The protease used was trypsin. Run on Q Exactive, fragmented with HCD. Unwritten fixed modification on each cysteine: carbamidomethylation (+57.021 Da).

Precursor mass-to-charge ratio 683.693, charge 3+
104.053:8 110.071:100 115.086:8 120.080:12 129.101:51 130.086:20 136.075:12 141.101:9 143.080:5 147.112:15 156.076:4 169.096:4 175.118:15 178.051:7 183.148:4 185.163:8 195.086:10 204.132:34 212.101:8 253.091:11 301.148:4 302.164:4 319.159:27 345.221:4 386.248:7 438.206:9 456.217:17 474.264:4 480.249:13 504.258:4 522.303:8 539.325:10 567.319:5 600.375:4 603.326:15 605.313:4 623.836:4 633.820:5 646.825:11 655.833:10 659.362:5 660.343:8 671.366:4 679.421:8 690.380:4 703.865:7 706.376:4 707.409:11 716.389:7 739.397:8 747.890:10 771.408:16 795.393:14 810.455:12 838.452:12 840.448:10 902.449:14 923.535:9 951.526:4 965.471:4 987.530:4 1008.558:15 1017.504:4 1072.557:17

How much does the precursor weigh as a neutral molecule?
Neutral mass: 2048.057 Da; formula: (m/z − 1.00728) × 3.

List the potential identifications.
RSM(ox)IVPAMLGHTIAVHN(deam)GK, secure, 99%

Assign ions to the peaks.
* 104.053 = imm. M
* 110.071 = imm. H
* 129.101 = y1-H2O
* 130.086 = y1-NH3
* 141.101 = internal PA-CO
* 147.112 = y1
* 169.096 = internal PA
* 195.086 = internal GH
* 204.132 = y2
* 253.091 = internal HN(deam)
* 301.148 = y3-H2O
* 302.164 = b5^2
* 319.159 = y3
* 438.206 = y4-H2O
* 456.217 = y4
* 480.249 = y9-H2O^2
* 504.258 = b4
* 539.325 = b5-CH4SO
* 603.326 = b5
* 605.313 = b11^2
* 646.825 = b12-H2O^2
* 655.833 = b12^2
* 703.865 = b13-NH3^2
* 707.409 = b7-CH4SO
* 739.397 = y7
* 747.890 = b14^2
* 771.408 = b7
* 838.452 = b8-CH4SO
* 840.448 = y8
* 902.449 = b8
* 1008.558 = b10-CH4SO
* 1017.504 = y10-NH3
* 1072.557 = b10

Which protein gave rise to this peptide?
Small ribosomal subunit protein uS19 (rpsS, Q9L0D6), residues 37 to 55.